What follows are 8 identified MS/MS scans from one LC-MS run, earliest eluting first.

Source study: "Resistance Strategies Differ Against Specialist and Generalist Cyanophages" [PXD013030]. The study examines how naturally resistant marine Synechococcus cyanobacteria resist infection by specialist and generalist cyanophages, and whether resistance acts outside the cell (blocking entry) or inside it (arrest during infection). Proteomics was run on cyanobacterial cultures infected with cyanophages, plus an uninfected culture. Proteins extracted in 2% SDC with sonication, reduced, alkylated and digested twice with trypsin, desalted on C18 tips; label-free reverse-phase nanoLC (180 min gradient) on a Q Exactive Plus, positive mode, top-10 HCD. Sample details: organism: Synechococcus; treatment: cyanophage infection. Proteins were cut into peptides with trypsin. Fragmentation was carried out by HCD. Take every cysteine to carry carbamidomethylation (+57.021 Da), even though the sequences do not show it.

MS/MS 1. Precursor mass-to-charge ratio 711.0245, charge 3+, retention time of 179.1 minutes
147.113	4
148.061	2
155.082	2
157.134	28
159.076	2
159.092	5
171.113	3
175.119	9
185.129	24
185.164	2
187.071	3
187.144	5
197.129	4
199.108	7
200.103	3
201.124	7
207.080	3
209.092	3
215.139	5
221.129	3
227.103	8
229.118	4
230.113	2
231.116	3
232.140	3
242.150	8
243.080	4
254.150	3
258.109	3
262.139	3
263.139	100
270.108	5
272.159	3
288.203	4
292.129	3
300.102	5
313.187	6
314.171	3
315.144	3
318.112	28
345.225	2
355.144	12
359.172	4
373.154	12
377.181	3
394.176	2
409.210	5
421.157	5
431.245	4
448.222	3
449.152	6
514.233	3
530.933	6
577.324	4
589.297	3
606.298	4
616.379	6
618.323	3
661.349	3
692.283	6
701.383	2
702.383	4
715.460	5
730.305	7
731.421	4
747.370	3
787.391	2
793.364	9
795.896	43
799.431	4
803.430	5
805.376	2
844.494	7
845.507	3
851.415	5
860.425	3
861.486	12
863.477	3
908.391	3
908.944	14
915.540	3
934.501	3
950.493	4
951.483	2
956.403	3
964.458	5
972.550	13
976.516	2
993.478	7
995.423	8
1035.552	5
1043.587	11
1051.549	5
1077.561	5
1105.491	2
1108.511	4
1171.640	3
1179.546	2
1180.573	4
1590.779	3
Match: ALEPEPGDMLTDPQKVFDK isolated at M+1 (99%)
Fragment ions:
- 147.113: y1
- 157.134: a2
- 185.129: b2
- 262.139: y2
- 270.108: internal-PGD
- 314.171: b3
- 409.210: y3
- 431.245: y7^2
- 514.233: internal-PGDML
- 606.298: y16^3
- 661.349: y11^2
- 747.370: y13^2
- 787.391: y14-17^2
- 795.896: y14^2
- 851.415: y15-18^2
- 860.425: y15^2
- 861.486: y7
- 908.944: y16^2
- 964.458: y17-18^2
- 976.516: y8
- 1077.561: y9
- 1590.779: y14

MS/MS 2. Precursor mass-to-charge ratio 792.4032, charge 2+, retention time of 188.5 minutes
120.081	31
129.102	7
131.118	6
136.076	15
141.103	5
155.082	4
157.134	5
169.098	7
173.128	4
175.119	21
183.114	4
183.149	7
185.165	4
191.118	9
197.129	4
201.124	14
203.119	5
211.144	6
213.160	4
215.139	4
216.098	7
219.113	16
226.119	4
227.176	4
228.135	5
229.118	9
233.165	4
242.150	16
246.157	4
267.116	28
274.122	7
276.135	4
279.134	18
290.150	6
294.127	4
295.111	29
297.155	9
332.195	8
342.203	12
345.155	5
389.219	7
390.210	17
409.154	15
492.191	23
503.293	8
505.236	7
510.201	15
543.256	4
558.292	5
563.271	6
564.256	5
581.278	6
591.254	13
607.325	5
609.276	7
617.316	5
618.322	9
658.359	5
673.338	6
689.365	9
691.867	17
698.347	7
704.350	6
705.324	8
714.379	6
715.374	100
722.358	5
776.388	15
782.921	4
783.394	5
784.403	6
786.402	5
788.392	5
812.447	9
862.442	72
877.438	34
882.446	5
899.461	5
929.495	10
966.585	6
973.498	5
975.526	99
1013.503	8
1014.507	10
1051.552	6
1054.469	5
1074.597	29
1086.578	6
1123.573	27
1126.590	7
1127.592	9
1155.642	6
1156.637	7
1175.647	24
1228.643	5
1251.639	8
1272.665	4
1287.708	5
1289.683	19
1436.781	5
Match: MFETVLFPIDQSR isolated at M+1 (99%)
Fragment ions:
- 120.081: immonium F
- 175.119: y1
- 390.210: y3
- 505.236: y4
- 618.322: y5
- 698.347: y6-17
- 715.374: y6
- 783.394: precursor-17^2
- 862.442: y7
- 975.526: y8
- 1074.597: y9
- 1175.647: y10

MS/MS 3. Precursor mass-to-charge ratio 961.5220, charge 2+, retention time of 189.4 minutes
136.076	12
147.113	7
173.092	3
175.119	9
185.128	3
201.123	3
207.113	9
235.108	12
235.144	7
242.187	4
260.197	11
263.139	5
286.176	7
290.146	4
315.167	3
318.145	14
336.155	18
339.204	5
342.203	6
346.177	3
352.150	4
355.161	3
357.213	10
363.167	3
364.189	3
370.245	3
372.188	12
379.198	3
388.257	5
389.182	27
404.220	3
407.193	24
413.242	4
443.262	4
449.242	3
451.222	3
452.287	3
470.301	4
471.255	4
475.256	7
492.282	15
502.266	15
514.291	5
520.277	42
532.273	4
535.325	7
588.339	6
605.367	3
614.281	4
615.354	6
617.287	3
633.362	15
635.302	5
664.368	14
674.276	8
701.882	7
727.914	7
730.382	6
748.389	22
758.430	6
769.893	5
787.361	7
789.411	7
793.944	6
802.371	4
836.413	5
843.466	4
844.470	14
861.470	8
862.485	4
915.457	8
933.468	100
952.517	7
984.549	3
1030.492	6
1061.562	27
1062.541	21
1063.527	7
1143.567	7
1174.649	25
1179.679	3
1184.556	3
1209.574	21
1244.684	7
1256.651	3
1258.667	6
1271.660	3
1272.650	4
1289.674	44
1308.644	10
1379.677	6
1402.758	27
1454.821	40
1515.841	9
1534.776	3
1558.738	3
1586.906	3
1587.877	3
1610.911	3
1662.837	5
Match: AYTALLDLKPGDNFE[Methyl]IK (85%); none of these (15%)
Fragment ions:
- 136.076: immonium Y
- 147.113: y1
- 173.092: internal-TA
- 185.128: internal-AL
- 207.113: a2
- 235.108: b2
- 242.187: y2-18
- 260.197: y2
- 286.176: internal-TAL
- 318.145: b3-18
- 336.155: b3
- 342.203: internal-LLD
- 357.213: internal-DLK
- 379.198: a4
- 389.182: b4-18
- 404.220: internal-FE[Methyl]I
- 407.193: b4
- 413.242: internal-ALLD
- 449.242: internal-YTAL
- 470.301: internal-LDLK
- 492.282: a5
- 502.266: b5-18
- 520.277: b5
- 605.367: a6
- 615.354: b6-18
- 633.362: b6
- 664.368: y5
- 674.276: internal-PGDNFE[Methyl]
- 701.882: y12^2
- 730.382: b7-18
- 748.389: b7
- 758.430: y13^2
- 793.944: y14^2
- 836.413: y7
- 843.466: b8-18
- 844.470: y15^2
- 861.470: b8
- 915.457: y8-18
- 933.468: y8
- 952.517: precursor-18^2
- 1061.562: y9
- 1174.649: y10
- 1258.667: b12
- 1271.660: y11-18
- 1272.650: y11-17
- 1289.674: y11
- 1402.758: y12
- 1515.841: y13
- 1662.837: b15

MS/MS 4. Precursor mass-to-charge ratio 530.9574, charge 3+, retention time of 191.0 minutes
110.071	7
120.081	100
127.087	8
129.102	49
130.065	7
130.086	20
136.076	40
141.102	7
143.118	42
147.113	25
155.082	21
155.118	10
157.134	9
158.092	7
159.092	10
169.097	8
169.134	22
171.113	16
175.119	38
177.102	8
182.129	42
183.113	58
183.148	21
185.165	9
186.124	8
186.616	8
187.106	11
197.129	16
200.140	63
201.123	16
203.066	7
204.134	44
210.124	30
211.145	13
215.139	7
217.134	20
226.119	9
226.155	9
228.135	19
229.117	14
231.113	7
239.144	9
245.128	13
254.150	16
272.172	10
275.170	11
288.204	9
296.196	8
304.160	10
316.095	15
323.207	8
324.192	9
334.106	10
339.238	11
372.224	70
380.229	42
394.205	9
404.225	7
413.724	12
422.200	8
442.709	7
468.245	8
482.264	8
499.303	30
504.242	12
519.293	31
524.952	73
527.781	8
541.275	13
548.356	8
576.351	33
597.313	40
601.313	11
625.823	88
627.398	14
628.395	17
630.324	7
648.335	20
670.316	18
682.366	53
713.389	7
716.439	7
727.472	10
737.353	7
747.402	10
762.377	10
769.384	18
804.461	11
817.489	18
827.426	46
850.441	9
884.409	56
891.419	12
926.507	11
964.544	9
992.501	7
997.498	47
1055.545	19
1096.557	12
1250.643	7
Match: QVIGPVLDVEFPAGK, carrying a sodium ion in place of a proton (+21.982 Da) at an undetermined site (90%)
Fragment ions:
- 120.081: immonium F
- 127.087: internal-GP-28
- 129.102: y1-18
- 130.086: y1-17
- 141.102: internal-PA-28
- 143.118: internal-IG-28
- 147.113: y1
- 155.082: internal-GP
- 169.097: internal-PA
- 169.134: internal-PV-28
- 171.113: internal-IG
- 186.124: y2-18
- 186.616: y4^2
- 187.106: y2-17
- 197.129: internal-PV
- 200.140: a2
- 201.123: internal-VE-28
- 204.134: y2
- 210.124: b2-18
- 217.134: internal-FP-28
- 226.119: internal-PAG
- 228.135: b2
- 229.117: internal-VE
- 245.128: internal-FP
- 254.150: internal-GPV
- 275.170: y3
- 323.207: b3-18
- 324.192: b3-17
- 372.224: y4
- 380.229: b4-18
- 442.709: y8^2
- 519.293: y5
- 524.952: precursor-18^3
- 576.351: b6-18
- 597.313: y11^2
- 625.823: y12^2
- 630.324: y6-18
- 648.335: y6
- 682.366: y13^2
- 747.402: y7
- 827.426: b8-17
- 884.409: y8
- 997.498: y9
- 1055.545: b10-17
- 1096.557: y10
- 1250.643: y12

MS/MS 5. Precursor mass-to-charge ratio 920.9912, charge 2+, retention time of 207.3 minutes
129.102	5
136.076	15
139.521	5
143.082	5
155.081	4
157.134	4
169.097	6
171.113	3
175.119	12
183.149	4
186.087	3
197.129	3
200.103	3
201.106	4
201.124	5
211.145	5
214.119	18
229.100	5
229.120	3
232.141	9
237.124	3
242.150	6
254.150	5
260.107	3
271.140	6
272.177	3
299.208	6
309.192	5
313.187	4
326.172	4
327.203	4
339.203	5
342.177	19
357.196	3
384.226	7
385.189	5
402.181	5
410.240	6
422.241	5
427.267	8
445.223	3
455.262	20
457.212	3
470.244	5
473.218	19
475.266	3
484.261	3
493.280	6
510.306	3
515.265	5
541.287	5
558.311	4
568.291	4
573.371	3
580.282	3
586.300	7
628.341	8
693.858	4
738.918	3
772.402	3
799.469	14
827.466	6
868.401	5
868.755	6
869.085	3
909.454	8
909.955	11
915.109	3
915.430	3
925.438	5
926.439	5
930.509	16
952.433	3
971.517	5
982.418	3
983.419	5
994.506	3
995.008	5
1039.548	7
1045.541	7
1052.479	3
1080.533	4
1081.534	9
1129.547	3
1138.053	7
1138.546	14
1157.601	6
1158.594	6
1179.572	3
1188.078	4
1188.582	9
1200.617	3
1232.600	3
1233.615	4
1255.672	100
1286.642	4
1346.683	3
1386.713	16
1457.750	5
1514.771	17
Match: AAAIGAMPLDMPESVLVR (99%)
Fragment ions:
- 143.082: b2
- 175.119: y1
- 214.119: b3
- 242.150: internal-AIG
- 260.107: internal-GAM
- 299.208: a4
- 309.192: b4-18
- 313.187: internal-AAIG
- 326.172: internal-PLD
- 327.203: b4
- 384.226: b5
- 427.267: a6
- 455.262: b6
- 457.212: internal-MPLD
- 558.311: a7
- 568.291: b7-18
- 573.371: y5
- 586.300: b7
- 628.341: y11^2
- 693.858: y12^2
- 799.469: y7
- 930.509: y8
- 1045.541: y9
- 1255.672: y11
- 1386.713: y12
- 1457.750: y13
- 1514.771: y14

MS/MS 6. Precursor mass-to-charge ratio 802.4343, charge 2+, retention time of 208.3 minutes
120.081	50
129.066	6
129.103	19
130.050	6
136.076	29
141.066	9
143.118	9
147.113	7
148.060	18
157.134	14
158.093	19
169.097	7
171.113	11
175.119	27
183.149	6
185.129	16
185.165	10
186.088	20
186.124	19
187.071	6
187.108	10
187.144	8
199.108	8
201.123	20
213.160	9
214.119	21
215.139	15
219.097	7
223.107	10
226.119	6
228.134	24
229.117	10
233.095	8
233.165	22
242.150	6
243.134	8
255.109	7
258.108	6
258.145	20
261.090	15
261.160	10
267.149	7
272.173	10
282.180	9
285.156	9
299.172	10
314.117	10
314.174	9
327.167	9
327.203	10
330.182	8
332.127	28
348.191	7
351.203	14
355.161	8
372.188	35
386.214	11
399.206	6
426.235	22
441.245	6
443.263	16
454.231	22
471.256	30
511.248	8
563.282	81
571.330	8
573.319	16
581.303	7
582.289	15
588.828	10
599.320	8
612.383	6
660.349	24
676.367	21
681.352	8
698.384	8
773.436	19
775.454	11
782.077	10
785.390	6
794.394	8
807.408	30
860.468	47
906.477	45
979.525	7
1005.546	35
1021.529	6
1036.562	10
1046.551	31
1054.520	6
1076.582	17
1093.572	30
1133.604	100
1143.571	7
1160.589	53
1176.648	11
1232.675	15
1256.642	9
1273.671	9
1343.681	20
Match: EKAINWSLSGPMLR isolated at M+2 (90%); KEAINWSLSGPMLR isolated at M+2 (5%)
Fragment ions for the first candidate:
- 158.093: y1-17
- 175.119: y1
- 258.145: b2
- 573.319: y5
- 660.349: y6
- 773.436: y7
- 860.468: y8
- 1046.551: y9
- 1143.571: y10-17
- 1160.589: y10
- 1256.642: y11-17
- 1273.671: y11

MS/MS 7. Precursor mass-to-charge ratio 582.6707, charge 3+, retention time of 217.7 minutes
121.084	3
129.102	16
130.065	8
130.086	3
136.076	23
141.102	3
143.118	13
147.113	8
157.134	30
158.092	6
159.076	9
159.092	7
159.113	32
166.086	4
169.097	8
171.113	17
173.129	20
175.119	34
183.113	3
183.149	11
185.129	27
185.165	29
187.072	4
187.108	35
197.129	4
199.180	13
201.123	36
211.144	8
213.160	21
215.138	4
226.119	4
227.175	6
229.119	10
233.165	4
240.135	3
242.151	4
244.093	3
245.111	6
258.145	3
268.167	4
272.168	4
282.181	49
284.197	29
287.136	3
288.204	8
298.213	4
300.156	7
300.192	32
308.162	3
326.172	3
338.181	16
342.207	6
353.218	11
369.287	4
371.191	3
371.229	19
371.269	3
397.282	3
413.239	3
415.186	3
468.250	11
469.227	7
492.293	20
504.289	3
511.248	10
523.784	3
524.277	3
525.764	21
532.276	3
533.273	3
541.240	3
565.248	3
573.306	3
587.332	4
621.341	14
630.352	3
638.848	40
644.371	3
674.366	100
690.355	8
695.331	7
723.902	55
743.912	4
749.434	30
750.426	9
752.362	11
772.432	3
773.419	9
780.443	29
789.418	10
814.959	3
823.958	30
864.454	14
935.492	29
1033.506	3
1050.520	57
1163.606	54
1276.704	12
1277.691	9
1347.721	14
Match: VSLVAILDADKEGFLR (90%)
Fragment ions:
- 143.118: internal-VA-28
- 157.134: internal-AI-28
- 158.092: y1-17
- 159.076: internal-DA-28
- 159.113: a2
- 169.097: b2-18
- 171.113: internal-VA
- 173.129: internal-SL-28
- 175.119: y1
- 183.113: internal-SL-18
- 185.129: internal-AI
- 185.165: internal-LV-28
- 187.072: internal-DA
- 187.108: b2
- 199.180: internal-IL-28
- 201.123: internal-SL
- 213.160: internal-LV
- 227.175: internal-IL
- 229.119: internal-LD
- 240.135: internal-KE-18
- 258.145: internal-KE
- 282.181: b3-18
- 284.197: internal-LVA
- 288.204: y2
- 298.213: internal-AIL
- 300.156: internal-LDA
- 300.192: b3
- 371.229: internal-SLVA
- 397.282: internal-LVAI
- 413.239: internal-AILD
- 415.186: internal-LDAD
- 468.250: y8^2
- 492.293: y4
- 525.764: y9^2
- 573.306: y10-18^2
- 621.341: y5
- 638.848: y11^2
- 674.366: y12^2
- 723.902: y13^2
- 749.434: y6
- 780.443: y14^2
- 814.959: y15-18^2
- 823.958: y15^2
- 864.454: y7
- 935.492: y8
- 1050.520: y9
- 1163.606: y10
- 1347.721: y12

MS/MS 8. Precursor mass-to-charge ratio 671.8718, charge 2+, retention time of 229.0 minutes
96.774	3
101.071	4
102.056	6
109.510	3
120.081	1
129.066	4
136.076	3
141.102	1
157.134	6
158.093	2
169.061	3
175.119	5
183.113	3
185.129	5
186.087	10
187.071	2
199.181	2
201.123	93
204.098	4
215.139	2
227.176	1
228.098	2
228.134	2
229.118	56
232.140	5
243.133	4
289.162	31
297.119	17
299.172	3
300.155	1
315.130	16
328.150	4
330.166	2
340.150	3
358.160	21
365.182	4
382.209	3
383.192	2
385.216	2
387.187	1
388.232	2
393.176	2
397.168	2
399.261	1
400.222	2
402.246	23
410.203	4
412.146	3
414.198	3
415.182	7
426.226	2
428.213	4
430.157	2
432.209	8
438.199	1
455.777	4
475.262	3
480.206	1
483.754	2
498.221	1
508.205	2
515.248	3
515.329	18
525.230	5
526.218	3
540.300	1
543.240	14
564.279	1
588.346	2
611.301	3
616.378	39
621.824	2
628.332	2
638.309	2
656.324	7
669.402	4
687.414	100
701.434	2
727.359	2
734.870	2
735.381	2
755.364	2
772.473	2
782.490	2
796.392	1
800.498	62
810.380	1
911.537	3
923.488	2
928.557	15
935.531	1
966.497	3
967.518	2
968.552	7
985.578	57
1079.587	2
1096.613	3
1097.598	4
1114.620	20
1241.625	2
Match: DLEGQIATLLGGR (99%)
Fragment ions:
- 101.071: immonium Q
- 102.056: immonium E
- 157.134: internal-IA-28
- 158.093: y1-17
- 169.061: internal-EG-18
- 175.119: y1
- 185.129: internal-IA
- 186.087: internal-GQ
- 187.071: internal-EG
- 199.181: internal-LL-28
- 201.123: a2
- 215.139: internal-TL
- 227.176: internal-LL
- 228.134: internal-LGG
- 229.118: b2
- 232.140: y2
- 243.133: internal-LE
- 289.162: y3
- 297.119: internal-EGQ-18
- 299.172: internal-GQI
- 300.155: internal-LEG
- 315.130: internal-EGQ
- 330.166: a3
- 340.150: b3-18
- 358.160: b3
- 385.216: y4-17
- 387.187: a4
- 397.168: b4-18
- 399.261: internal-IATL
- 402.246: y4
- 415.182: b4
- 428.213: internal-LEGQ
- 455.777: y9-18^2
- 515.248: a5
- 515.329: y5
- 525.230: b5-18
- 526.218: b5-17
- 543.240: b5
- 616.378: y6
- 628.332: a6
- 638.309: b6-18
- 656.324: b6
- 669.402: y7-18
- 687.414: y7
- 727.359: b7
- 782.490: y8-18
- 800.498: y8
- 911.537: y9-17
- 923.488: b9-18
- 928.557: y9
- 968.552: y10-17
- 985.578: y10
- 1096.613: y11-18
- 1097.598: y11-17
- 1114.620: y11